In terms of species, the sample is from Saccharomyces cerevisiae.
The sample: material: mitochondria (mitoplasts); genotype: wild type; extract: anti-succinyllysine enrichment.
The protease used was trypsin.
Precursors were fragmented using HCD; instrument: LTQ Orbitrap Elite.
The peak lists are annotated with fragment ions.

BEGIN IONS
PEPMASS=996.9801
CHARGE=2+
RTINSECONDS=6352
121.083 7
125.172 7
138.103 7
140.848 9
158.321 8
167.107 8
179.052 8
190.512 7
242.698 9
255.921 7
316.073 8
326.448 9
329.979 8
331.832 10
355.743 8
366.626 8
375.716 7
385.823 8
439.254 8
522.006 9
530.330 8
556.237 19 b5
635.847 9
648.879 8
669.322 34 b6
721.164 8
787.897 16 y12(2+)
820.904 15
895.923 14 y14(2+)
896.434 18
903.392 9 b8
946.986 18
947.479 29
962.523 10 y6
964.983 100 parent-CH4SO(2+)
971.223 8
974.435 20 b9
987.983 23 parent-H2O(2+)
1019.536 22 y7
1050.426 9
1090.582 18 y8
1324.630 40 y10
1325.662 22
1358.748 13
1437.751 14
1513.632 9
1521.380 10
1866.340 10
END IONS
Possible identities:
  TTTDHISM(ox)AGPWLK(succ)YR, 0.90
Modified residues: oxidation on M8 and succinylation on K14 | Elemental formula: C88H133N23O28S | Monoisotopic mass: 1991.9411 Da | Precursor mass error: +2.3 ppm | Share of listed intensity explained: 47% | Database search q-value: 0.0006 | From protein: Aconitate hydratase, mitochondrial (ACO1, P19414) | Species: Saccharomyces cerevisiae | Measured neutral mass: 1991.946 Da | Order taken from the database: T3-D4, S7-M8, P11-R16